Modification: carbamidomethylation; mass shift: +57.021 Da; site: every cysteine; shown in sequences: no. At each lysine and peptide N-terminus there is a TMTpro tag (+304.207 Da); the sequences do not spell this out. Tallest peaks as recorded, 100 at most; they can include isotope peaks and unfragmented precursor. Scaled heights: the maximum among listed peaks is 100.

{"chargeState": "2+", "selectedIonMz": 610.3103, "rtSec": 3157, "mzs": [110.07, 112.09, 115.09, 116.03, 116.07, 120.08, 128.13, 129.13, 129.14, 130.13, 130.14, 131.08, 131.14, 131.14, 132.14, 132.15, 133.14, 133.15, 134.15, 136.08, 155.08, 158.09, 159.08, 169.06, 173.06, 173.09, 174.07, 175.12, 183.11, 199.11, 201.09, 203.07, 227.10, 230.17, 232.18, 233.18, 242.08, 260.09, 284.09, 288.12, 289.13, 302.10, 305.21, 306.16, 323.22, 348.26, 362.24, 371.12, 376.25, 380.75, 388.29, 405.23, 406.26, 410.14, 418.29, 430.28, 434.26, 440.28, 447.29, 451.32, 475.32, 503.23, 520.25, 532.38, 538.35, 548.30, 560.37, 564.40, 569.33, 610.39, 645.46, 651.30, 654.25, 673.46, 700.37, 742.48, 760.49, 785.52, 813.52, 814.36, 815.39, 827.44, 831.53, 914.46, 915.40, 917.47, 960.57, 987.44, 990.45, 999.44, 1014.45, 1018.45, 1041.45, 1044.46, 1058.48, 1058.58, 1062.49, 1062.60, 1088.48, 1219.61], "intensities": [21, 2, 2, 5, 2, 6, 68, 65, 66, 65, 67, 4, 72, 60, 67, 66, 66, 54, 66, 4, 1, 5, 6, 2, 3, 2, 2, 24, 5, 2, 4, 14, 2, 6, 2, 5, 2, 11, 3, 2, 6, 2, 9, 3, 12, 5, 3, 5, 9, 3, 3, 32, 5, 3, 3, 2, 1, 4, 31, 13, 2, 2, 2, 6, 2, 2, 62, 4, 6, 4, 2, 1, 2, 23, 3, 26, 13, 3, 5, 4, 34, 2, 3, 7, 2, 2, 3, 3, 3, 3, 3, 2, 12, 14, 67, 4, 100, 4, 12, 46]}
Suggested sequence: TYMDVMR (0.99)
Precursor neutral mass: 1218.606 Da; Order not shown by the fragments: none
Fragment assignments:
* 175.12 = y1
* 306.16 = y2
* 405.23 = y3
* 520.25 = y4
* 651.30 = y5
* 814.36 = y6
* 406.26 = b1
* 569.33 = b2
* 700.37 = b3
* 815.39 = b4
* 914.46 = b5
* 158.09 = y1-NH3
* 289.13 = y2-NH3
* 503.23 = y4-NH3
* 1219.61 = precursor
* 112.09 = immonium R-NH3
* 136.08 = immonium Y
* 305.21 = intact tag
* 128.13 = reporter
* 129.13 = reporter
* 129.14 = reporter
* 130.13 = reporter
* 130.14 = reporter
* 131.14 = reporter
* 131.14 = reporter
* 132.14 = reporter
* 132.15 = reporter
* 133.14 = reporter
* 133.15 = reporter
* 134.15 = reporter

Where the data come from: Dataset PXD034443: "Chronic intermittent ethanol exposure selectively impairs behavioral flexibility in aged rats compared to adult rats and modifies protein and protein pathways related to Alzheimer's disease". The sample originates from Rattus norvegicus. The sample: material: hippocampus; time: aged (70 weeks old at start); tmt mix: ethanol gavage and water gavage rats; fraction: 2. The protease used was trypsin. Instrument: Q Exactive HF.